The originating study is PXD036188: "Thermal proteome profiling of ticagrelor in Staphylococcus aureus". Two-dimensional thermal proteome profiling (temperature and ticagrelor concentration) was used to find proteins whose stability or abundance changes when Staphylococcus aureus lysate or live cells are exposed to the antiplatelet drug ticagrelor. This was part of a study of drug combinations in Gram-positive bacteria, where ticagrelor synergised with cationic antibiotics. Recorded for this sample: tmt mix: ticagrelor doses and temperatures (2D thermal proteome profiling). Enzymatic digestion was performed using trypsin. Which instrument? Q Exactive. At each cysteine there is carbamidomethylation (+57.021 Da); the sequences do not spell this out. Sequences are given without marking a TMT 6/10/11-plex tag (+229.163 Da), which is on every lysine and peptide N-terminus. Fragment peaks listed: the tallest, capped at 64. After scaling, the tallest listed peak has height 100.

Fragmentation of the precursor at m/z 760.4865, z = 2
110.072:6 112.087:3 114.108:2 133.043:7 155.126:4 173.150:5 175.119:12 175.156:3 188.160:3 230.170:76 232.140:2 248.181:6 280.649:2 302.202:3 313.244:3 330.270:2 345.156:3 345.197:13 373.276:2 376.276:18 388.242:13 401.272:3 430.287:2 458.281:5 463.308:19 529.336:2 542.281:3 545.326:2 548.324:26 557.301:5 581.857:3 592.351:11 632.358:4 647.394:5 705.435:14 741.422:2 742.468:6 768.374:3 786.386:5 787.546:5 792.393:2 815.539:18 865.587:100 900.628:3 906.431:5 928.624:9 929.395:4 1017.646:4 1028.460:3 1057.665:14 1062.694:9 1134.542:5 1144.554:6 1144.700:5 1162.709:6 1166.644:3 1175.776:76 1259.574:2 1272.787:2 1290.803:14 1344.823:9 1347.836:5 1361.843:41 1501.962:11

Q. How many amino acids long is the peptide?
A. 7 residues.

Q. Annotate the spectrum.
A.
376.28: y1
463.31: y2
592.35: y3
705.44: y4
1062.69: y5
1175.78: y6
345.20: b1
458.28: b2
815.54: b3
928.62: b4
1057.67: b5
529.34: b5^2
1144.70: b6
430.29: a2
787.55: a3
900.63: a4
230.17: whole tag

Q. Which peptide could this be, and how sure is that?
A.
* DLKIESK [0.99]

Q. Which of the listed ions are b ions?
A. b1, b2, b3, b4, b5 and b6.